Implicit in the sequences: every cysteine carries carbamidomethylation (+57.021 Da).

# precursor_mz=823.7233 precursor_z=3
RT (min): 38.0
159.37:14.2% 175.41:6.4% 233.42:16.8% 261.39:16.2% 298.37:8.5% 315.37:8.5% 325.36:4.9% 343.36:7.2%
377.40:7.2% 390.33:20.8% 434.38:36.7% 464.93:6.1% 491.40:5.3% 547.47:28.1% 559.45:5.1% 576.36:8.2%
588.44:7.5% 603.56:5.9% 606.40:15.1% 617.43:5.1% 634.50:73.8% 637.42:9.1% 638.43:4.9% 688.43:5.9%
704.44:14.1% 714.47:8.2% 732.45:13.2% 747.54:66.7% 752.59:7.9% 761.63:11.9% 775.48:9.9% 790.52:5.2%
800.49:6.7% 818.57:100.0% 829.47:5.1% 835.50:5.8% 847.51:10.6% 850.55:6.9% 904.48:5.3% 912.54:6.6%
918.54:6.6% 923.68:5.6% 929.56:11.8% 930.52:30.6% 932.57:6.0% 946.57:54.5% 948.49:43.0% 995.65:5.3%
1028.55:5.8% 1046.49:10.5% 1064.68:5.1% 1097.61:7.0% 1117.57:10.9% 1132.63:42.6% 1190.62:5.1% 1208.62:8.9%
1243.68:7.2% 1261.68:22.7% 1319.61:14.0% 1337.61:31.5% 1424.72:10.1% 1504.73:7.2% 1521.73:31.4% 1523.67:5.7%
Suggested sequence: LFETDPSGTPYEWQALSIGSDR (0.99)
Modified residues: none
Elemental formula: C110H161N27O38
Matched intensity: 81%
Backbone bonds with an ion: 18 of 21
Peak labels:
159.37:14.2%[immonium W] 175.41:6.4%[y1] 233.42:16.8%[a2] 261.39:16.2%[b2] 298.37:8.5%[?] 315.37:8.5%[?] 325.36:4.9%[?] 343.36:7.2%[?]
377.40:7.2%[y3] 390.33:20.8%[b3] 434.38:36.7%[y4] 464.93:6.1%[?] 491.40:5.3%[b4] 547.47:28.1%[y5] 559.45:5.1%[?] 576.36:8.2%[?]
588.44:7.5%[b5-H2O] 603.56:5.9%[?] 606.40:15.1%[b5] 617.43:5.1%[y6-NH3] 634.50:73.8%[y6] 637.42:9.1%[?] 638.43:4.9%[?] 688.43:5.9%[?]
704.44:14.1%[?] 714.47:8.2%[?] 732.45:13.2%[?] 747.54:66.7%[y7] 752.59:7.9%[y13-H2O++] 761.63:11.9%[y13++] 775.48:9.9%[?] 790.52:5.2%[b7]
800.49:6.7%[y8-H2O] 818.57:100.0%[y8] 829.47:5.1%[b8-H2O] 835.50:5.8%[?] 847.51:10.6%[b8] 850.55:6.9%[?] 904.48:5.3%[?] 912.54:6.6%[?]
918.54:6.6%[b16++] 923.68:5.6%[y17-H2O++] 929.56:11.8%[y9-NH3] 930.52:30.6%[b9-H2O] 932.57:6.0%[y17++] 946.57:54.5%[y9] 948.49:43.0%[b9] 995.65:5.3%[?]
1028.55:5.8%[?] 1046.49:10.5%[?] 1064.68:5.1%[?] 1097.61:7.0%[?] 1117.57:10.9%[?] 1132.63:42.6%[y10] 1190.62:5.1%[b11-H2O] 1208.62:8.9%[b11]
1243.68:7.2%[y11-H2O] 1261.68:22.7%[y11] 1319.61:14.0%[b12-H2O] 1337.61:31.5%[b12] 1424.72:10.1%[y12] 1504.73:7.2%[y13-NH3] 1521.73:31.4%[y13] 1523.67:5.7%[b13]

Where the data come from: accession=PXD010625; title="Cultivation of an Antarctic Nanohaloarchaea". The sample: run type: fraction series; organism: Candidatus Nanohaloarchaeum antarcticus with Halorubrum lacusprofundi (enrichment co-culture); material: cells (whole cell protein extract); extract: SDS-PAGE gel slice, in-gel trypsin digest; fraction: gel slice below 52 kDa. The protease here was trypsin. Acquired on Orbitrap Fusion Lumos. Low-resolution MS/MS; allow 0.5 m/z on fragment masses.